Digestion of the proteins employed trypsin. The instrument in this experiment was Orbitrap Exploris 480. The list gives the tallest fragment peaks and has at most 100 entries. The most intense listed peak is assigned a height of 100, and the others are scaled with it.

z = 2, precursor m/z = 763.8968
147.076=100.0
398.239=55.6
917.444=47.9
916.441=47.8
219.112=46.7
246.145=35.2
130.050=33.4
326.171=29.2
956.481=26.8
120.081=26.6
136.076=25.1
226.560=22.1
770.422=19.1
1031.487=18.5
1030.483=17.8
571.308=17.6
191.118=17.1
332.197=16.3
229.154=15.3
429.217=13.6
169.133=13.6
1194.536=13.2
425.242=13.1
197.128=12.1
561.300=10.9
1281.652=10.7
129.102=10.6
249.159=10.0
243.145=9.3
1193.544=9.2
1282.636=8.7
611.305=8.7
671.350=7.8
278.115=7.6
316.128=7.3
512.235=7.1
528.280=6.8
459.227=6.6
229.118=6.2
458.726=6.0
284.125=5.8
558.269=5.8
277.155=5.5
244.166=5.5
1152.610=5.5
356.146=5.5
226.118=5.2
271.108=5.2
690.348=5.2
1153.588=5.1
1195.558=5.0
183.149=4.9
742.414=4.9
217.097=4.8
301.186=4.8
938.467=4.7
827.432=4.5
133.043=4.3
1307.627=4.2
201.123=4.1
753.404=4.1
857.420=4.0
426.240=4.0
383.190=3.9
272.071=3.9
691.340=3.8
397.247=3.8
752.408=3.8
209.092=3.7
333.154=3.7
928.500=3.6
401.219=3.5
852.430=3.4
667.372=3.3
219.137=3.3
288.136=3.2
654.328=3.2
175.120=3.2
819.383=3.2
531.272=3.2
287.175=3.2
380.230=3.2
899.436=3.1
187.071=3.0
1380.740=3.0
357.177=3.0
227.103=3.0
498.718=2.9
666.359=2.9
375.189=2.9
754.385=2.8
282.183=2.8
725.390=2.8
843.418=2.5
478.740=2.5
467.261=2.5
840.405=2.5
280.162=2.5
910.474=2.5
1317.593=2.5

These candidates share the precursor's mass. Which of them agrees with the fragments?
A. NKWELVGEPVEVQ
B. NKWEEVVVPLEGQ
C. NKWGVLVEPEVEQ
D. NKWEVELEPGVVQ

A, that is, NKWELVGEPVEVQ. Matched b and y ion counts: 15 for A, 5 for B, 6 for C and 7 for D.

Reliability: confident
Fragment matches: y1 147.08; y2 246.15; y1-NH3 130.05; EPV internal 326.17; b8 956.48; b6 770.42; y5 571.31; b3 429.22; PVEV internal 425.24; b11 1281.65; b2 243.15; b5 671.35; WELV internal 528.28; y2-NH3 229.12; GEP internal 284.13; b4 558.27; b10 1152.61; b2-NH3 226.12; b8-H2O 938.47; b7 827.43; b6-NH3 753.40; VGEP internal 383.19; b6-H2O 752.41; b5-NH3 654.33; b12 1380.74; y3-H2O 357.18; y3 375.19; b8^2+ 478.74